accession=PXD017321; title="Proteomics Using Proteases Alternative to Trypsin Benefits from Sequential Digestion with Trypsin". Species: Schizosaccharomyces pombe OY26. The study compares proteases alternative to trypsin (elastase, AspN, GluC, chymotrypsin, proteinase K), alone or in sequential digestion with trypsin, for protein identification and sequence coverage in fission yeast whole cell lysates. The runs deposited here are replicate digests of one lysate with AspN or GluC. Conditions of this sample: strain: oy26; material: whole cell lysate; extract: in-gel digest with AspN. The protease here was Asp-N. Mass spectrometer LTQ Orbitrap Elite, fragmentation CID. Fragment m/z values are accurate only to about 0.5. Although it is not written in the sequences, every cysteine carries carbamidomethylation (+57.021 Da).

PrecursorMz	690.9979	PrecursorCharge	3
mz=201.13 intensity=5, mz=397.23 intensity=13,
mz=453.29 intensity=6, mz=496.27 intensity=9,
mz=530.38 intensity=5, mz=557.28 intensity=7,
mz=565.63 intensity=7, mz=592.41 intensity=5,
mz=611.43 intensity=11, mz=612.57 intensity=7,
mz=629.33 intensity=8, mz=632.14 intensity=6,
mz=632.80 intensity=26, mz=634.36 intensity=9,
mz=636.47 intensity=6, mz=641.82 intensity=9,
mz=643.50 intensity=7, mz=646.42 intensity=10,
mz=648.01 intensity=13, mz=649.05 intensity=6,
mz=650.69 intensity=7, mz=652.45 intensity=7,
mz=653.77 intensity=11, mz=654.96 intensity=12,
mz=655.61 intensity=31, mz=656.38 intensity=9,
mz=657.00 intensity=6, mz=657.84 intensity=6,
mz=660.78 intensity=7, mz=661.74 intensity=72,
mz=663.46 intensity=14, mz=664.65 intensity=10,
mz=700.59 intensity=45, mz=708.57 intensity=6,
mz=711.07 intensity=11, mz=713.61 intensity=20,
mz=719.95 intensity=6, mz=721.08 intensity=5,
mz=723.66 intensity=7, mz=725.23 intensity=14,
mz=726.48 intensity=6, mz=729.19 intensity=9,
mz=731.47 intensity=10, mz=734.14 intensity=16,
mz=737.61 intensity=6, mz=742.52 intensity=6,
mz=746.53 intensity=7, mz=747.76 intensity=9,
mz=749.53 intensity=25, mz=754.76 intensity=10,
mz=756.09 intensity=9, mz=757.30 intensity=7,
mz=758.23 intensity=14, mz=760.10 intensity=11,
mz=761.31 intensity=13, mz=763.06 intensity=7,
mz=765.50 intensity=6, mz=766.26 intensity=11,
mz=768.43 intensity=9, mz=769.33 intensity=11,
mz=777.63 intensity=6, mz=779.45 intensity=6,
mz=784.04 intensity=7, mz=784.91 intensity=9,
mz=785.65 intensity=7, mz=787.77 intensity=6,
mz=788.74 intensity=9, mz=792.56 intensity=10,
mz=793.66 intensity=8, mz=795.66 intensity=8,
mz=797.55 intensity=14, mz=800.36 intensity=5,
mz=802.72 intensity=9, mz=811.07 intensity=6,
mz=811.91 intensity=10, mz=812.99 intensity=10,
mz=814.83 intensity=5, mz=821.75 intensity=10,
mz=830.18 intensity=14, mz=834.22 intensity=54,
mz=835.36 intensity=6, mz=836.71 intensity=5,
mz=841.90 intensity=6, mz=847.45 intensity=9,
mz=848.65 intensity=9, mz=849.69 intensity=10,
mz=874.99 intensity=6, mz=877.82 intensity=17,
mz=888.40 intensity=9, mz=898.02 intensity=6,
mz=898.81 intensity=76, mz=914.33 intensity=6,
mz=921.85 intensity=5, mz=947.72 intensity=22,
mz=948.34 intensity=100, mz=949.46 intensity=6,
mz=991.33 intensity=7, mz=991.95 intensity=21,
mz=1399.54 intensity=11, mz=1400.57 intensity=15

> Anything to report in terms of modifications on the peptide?
None.

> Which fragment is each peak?
m/z 655.61: y13++
m/z 729.19: y14++ +F
m/z 758.23: y15++ +G
m/z 921.85: y18++ +EQA
m/z 761.31: b7
m/z 650.69: b12++
m/z 1399.54: b13 +V
m/z 700.59: b13++
m/z 777.63: b15++ +PG
m/z 834.22: b16++ +I
m/z 898.81: b17++ +E
m/z 948.34: b18++ +V
m/z 991.95: b19++ +S
m/z 641.82: b12-H2O++
m/z 768.43: b15-H2O++
m/z 201.13: a2

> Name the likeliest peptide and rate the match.
DIEQAGFSPSHMVPGIEVSA
ID confidence: 0.99
Could also be: none close

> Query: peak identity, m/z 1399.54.
The peak at m/z 1399.54 is assigned to b13, which represents the first 13 residues (DIEQAGFSPSHMV), charge 1+.

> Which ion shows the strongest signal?
The peak at m/z 948.34 comes from b18++, that is, the first 18 residues (DIEQAGFSPSHMVPGIEV), charge 2+.

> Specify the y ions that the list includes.
y13, y14, y15 and y18.